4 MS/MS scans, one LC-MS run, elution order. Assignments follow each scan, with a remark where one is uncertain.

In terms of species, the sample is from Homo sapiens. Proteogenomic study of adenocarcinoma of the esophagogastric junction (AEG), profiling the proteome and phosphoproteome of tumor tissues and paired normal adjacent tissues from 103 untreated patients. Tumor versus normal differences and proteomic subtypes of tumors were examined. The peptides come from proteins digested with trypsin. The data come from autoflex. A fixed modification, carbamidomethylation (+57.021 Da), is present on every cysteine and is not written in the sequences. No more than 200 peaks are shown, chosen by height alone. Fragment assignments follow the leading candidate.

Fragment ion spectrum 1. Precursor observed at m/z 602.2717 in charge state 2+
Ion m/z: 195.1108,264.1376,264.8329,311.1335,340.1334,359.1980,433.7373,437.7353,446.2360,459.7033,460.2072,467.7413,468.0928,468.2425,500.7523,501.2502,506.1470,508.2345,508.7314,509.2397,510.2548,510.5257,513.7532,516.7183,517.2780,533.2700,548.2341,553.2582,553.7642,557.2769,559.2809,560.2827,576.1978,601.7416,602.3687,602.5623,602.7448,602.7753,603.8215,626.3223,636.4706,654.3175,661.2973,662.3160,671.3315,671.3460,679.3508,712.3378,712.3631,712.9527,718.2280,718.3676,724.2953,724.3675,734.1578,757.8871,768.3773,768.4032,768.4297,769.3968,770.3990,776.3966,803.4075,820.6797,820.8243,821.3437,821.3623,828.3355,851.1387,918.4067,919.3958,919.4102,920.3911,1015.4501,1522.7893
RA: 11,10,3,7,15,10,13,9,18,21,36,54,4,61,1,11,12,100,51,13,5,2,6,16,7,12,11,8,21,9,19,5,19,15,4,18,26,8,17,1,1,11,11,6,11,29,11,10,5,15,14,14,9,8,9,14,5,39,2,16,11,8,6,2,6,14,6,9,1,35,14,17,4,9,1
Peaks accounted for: y9++ (508.23); y9++ iso1 (508.73); y8+ (918.41); y8++ (459.70); b6-H2O+ (559.28); y4+ (446.24); y8+ iso1 (919.41); y3+ (359.20); y9+ (1015.45); y6+ (724.30); y7+ (821.36); b6-H2O+ iso1 (560.28); y6-H3PO4+ (626.32)
Peptide candidates:
1. TSPPPPT[Phospho]SPSR [more likely than not, 65%]
2. TSPPPPTS[Phospho]PSR [less likely, 35%]
The site of the modification is ambiguous.

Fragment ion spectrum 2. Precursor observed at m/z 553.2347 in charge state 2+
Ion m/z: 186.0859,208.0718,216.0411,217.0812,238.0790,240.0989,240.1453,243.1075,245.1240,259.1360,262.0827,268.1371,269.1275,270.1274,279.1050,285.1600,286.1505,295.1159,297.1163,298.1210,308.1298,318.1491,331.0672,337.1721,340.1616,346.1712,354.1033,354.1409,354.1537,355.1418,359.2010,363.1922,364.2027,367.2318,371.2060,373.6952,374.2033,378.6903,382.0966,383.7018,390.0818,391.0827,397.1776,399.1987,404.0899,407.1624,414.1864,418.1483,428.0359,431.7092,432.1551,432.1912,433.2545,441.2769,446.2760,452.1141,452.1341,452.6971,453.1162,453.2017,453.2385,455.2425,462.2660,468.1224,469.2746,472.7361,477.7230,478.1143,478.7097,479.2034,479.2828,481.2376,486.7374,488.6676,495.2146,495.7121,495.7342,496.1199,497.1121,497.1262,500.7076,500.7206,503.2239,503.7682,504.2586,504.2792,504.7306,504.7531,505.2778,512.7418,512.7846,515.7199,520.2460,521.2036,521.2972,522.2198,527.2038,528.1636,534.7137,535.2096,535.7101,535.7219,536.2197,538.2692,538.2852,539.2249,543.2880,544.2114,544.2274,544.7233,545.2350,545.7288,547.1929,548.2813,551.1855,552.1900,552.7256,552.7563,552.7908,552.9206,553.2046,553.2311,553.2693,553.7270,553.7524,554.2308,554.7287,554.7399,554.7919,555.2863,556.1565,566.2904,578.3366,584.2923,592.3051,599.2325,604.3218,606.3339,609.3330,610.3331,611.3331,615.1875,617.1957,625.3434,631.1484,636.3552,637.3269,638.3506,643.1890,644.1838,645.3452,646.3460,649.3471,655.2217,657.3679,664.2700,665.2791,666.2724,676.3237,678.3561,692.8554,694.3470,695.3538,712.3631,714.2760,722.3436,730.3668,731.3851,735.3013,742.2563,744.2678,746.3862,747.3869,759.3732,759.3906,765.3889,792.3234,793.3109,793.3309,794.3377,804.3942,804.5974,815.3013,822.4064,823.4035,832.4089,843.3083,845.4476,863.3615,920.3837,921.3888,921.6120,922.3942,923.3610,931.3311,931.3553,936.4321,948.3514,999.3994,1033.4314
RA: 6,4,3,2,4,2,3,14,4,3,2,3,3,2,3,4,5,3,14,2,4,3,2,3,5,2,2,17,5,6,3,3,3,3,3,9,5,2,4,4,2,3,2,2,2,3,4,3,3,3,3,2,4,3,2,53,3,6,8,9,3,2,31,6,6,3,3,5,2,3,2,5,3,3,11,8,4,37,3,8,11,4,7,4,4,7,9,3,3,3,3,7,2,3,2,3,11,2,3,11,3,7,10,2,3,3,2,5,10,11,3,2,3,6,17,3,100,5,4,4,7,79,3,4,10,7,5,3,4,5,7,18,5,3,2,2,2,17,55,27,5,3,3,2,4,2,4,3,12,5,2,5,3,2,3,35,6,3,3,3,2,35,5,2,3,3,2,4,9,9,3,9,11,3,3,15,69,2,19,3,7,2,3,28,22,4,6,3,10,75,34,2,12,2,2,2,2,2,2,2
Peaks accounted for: parent++ (553.23); y9+ (920.38); y7+ (792.32); y3+ (452.11); y7-H3PO4+ (694.35); y5+ (664.27); y9+ iso1 (921.39); y9-H3PO4+ (822.41); y9-H3PO4+ iso1 (823.40); y7+ iso1 (793.33); y5-H3PO4+ (566.29); b5-NH3+ (354.14); y4+ (551.19); y8-H3PO4+ (765.39); b4-NH3+ (297.12); b3+ (243.11); y9+ iso2 (922.39); parent-NH3++ (544.72); y8+ (863.36); parent-H2O++ (544.23); y6+ (735.30); y4-H3PO4+ (453.20); y3+ iso1 (453.12); y10-H2O++ (515.72); b2+ (186.09); b5-NH3+ iso1 (355.14); y5+ iso1 (665.28); y7-H3PO4+ iso1 (695.35); b7+ (555.29); b8-NH3+ (637.33); y7+ iso2 (794.34); y4+ iso1 (552.19); b4-NH3+ iso1 (298.12); y2-H3PO4+ (217.08)
Peptide candidates:
1. GQGAGALVHS[Phospho]E [almost certain, 99%]

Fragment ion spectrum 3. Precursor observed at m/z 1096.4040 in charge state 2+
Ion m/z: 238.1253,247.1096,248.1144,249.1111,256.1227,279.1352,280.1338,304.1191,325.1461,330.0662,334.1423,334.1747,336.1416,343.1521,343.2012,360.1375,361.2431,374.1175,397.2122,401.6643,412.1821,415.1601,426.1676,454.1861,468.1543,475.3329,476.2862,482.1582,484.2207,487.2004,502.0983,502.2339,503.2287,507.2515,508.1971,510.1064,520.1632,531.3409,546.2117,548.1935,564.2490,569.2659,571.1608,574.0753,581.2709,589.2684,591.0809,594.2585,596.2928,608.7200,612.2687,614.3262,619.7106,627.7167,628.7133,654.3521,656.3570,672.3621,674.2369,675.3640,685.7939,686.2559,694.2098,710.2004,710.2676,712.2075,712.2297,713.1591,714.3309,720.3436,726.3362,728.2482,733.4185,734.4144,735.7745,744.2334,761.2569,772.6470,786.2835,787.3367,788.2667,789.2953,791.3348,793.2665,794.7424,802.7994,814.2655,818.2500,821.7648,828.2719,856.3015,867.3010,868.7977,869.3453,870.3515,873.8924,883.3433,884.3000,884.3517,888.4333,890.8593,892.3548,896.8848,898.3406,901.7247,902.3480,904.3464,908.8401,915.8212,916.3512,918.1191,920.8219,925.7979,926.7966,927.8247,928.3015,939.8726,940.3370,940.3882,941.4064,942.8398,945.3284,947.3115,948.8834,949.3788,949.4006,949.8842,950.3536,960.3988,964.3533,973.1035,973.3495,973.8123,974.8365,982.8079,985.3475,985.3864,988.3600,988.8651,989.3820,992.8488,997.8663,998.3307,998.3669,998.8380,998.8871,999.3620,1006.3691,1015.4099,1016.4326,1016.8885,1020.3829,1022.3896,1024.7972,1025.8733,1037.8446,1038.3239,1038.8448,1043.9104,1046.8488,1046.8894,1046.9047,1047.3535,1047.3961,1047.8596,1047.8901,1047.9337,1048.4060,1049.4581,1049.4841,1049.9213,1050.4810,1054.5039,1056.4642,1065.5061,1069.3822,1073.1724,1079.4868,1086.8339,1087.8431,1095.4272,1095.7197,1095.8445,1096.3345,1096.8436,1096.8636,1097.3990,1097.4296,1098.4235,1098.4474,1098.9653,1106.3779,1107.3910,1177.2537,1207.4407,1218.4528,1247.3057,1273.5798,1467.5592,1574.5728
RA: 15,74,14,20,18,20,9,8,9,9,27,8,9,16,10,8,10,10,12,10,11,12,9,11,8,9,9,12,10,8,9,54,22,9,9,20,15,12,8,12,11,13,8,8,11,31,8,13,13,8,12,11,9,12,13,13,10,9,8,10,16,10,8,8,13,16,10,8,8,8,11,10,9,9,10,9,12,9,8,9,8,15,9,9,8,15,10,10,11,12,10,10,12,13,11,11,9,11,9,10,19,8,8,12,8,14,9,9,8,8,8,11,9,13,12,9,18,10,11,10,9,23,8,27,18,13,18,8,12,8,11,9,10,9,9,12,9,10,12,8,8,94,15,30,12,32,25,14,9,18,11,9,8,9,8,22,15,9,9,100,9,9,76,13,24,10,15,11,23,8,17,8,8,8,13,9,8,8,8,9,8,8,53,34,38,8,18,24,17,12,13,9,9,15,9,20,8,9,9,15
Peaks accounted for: y2+ (247.11); y5+ (502.23); y6+ (589.27); y3+ (334.14); y2+ iso1 (248.11); y9-H2O+ (902.35); b9+ (985.35); b7+ (728.25); y5-H2O+ (484.22); y8+ (791.33)
Peptide candidates:
1. VSTGDTS[Phospho]PCGTEEDSSPASPM [more likely than not, 75%]
2. VSTGDT[Phospho]SPCGTEEDSSPASPM [less likely, 5%]
3. something else [less likely, 20%]
The site of the modification is ambiguous.

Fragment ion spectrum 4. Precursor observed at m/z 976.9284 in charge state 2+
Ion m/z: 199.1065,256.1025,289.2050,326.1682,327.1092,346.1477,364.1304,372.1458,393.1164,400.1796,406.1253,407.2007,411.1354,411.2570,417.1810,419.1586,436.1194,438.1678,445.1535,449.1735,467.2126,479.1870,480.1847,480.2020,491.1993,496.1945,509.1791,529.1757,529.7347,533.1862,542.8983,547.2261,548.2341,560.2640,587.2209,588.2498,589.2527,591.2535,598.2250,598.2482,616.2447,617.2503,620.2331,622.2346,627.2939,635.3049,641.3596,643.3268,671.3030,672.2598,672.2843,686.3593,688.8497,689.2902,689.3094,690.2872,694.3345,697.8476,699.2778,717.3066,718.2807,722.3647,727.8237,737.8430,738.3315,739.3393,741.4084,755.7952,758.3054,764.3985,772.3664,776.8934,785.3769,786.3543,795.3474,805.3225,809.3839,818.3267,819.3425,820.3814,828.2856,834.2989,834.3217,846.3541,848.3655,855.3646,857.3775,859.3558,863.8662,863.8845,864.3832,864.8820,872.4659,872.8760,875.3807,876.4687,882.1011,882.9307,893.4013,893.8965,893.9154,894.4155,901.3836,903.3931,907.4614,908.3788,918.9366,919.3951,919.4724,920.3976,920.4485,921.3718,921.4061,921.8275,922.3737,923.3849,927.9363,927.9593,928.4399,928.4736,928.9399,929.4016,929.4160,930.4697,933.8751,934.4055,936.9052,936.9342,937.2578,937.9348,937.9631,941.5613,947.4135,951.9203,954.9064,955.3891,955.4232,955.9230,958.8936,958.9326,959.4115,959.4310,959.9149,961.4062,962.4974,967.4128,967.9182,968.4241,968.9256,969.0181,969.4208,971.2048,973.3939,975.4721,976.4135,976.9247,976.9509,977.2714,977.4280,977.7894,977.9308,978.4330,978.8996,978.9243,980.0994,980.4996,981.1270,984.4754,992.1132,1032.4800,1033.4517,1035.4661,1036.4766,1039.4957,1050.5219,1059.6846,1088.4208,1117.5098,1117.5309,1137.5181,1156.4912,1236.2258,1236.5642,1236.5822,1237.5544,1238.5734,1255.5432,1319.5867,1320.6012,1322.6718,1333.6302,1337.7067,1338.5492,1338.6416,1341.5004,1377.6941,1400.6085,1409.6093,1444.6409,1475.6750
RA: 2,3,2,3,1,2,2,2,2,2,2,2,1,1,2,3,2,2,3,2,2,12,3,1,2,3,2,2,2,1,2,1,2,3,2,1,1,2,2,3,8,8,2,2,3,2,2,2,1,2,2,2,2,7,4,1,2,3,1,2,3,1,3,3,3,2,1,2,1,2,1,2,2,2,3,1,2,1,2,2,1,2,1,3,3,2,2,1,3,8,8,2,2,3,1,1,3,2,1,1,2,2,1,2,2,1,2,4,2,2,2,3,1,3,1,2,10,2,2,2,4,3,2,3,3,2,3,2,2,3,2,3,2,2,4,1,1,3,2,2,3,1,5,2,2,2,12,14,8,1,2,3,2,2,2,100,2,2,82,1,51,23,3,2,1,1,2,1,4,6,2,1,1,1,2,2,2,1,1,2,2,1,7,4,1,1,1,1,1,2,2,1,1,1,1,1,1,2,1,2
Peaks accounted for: parent-H2O++ iso1 (968.42); parent-H2O++ (967.92); b4+ (479.19); parent-H3PO4++ (927.94); parent-H2O++ iso2 (968.93); y14++ (863.88); y14++ iso1 (864.38); b5+ (616.24); y10+ (1236.56); y8+ (1032.48); y7+ (919.40); y5+ (689.31); b8+ (921.37); b5-H2O+ (598.25); y12++ (737.84); y13++ (795.35); a2+ (199.11); HDHT internal (491.20); b3-H2O+ (346.15); y5-NH3+ (672.28); b8-H2O+ (903.39); parent-H2O++ iso3 (969.42); y13-H2O++ (786.35); b6+ (717.31); y7+ iso1 (920.40); y14-NH3++ (855.36); y14++ iso2 (864.88); parent-H3PO4++ iso1 (928.44); y11-H2O+ (1319.59); y11-NH3+ (1320.60); y7-H2O+ (901.38); a5+ (588.25); y5-H2O+ (671.30); y7+ iso2 (921.41); b6-H2O+ (699.28); b8+ iso1 (922.37); a5+ iso1 (589.25); b10-H2O+ (1117.51)
Peptide candidates:
1. PEHDHTGFLTEY[Phospho]VATR [almost certain, 99%]